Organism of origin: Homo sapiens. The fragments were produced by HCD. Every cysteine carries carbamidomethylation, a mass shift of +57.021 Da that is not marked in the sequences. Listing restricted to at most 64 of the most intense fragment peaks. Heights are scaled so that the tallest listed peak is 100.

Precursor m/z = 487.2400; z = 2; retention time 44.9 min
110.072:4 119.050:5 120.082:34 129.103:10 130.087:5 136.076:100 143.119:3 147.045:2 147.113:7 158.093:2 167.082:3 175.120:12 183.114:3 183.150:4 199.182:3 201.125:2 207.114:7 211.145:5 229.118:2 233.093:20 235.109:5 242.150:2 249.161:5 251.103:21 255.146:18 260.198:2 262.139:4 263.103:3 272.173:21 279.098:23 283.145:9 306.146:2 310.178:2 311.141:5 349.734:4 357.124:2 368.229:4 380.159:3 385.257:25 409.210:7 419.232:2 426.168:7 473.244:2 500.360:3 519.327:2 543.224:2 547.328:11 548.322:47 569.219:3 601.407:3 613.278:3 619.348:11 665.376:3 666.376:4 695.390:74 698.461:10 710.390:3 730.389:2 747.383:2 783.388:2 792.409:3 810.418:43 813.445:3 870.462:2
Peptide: YDFYLPR (90%)
Mods: none
Error: -5.2 ppm
Taxon: Homo sapiens
Peak assignments: 120.082 is immonium F | 136.076 is immonium Y | 158.093 is y_1-NH3 | 175.120 is y_1 | 183.150 is LP-CO internal | 211.145 is LP internal | 235.109 is DF-CO internal | 251.103 is a_2 | 255.146 is y_2-NH3 | 263.103 is DF internal | 272.173 is y_2 | 279.098 is b_2 | 283.145 is FY-CO internal | 311.141 is FY internal | 368.229 is y_3-NH3 | 385.257 is y_3 | 426.168 is b_3 | 548.322 is y_4 | 695.390 is y_5 | 792.409 is y_6-H2O | 810.418 is y_6